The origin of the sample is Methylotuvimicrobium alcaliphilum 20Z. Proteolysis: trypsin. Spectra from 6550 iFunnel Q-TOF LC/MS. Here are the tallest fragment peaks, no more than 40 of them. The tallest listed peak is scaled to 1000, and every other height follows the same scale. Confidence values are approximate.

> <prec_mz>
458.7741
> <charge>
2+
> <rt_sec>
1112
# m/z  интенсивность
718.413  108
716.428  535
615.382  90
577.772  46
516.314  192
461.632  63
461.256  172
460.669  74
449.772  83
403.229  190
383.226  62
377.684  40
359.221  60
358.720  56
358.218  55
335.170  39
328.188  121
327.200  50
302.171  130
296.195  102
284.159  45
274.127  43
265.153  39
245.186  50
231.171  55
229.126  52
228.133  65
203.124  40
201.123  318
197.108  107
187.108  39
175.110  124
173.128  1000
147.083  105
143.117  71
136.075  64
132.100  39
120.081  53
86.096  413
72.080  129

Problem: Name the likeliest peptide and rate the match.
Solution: SITVLVER (prob. 99%)

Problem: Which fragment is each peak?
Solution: 173.13 [a_2]; 716.43 [y_6]; 86.10 [Imm-L/I]; 201.12 [b_2]; 516.31 [y_4]; 403.23 [y_3]; 302.17 [b_3]; 72.08 [Imm-V]; 615.38 [y_5]; 449.77 [p-H2O 2+]; 383.23 [b_4-H2O]; 358.72 [y_6 2+]; 284.16 [b_3-H2O]

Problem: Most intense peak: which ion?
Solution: You are looking at a_2 at m/z 173.128, which corresponds to the first 2 residues (SI), charge 1+, minus CO.